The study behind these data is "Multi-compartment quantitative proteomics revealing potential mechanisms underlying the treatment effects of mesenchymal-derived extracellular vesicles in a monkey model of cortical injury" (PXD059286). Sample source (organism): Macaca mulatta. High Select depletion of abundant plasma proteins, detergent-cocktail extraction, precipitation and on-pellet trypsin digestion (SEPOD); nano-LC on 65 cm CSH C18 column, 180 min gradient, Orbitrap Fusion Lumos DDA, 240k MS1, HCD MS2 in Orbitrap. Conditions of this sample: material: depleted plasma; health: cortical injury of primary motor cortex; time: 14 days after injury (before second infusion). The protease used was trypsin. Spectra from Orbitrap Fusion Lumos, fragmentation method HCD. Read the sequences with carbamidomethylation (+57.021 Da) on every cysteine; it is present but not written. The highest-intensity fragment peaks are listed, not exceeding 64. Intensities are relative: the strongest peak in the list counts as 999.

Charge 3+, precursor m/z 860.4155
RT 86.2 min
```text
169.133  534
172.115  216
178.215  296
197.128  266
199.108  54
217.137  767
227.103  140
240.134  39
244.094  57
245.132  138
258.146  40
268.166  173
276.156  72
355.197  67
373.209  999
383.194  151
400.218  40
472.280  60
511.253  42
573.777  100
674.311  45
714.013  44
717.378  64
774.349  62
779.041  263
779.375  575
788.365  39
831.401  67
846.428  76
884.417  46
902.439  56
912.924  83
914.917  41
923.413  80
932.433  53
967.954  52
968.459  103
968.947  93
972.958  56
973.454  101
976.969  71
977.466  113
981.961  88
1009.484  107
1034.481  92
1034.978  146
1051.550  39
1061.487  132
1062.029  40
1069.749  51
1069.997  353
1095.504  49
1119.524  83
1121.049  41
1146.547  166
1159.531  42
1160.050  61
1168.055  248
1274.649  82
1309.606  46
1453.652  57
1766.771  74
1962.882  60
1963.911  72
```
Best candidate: MLPVADQYNCIKHYEGSTVPEK (confident, 99%)
Chemical formula: C113H175N29O36S2; Monoisotopic mass: 2578.2196 Da; Intensity explained: 79%; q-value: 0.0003; Specificity: one end was not made by the enzyme
Fragment assignments:
169.133 → internal-PV-CO
197.128 → internal-PV
199.108 → internal-PE-CO
217.137 → a2
227.103 → internal-PE
244.094 → internal-DQ
245.132 → b2
258.146 → y2-H2O
268.166 → internal-PVA
276.156 → y2
355.197 → y3-H2O
373.209 → y3
383.194 → internal-PVAD
472.280 → y4
511.253 → internal-PVADQ
573.777 → y10 2+
674.311 → internal-PVADQY
717.378 → y7
779.041 → y20 3+
779.375 → y20 3+ isotope
831.401 → y14 2+
846.428 → y8
912.924 → y15 2+
923.413 → b15-NH3 2+
967.954 → y16-H2O 2+
968.459 → y16-NH3 2+
976.969 → y16 2+
977.466 → y16 2+ isotope
1009.484 → y9
1034.481 → y17 2+
1034.978 → y17 2+ isotope
1061.487 → y18-NH3 2+
1069.997 → y18 2+
1095.504 → b19-NH3 2+
1119.524 → y19 2+
1146.547 → y10
1159.531 → y20-NH3 2+
1168.055 → y20 2+
1274.649 → y11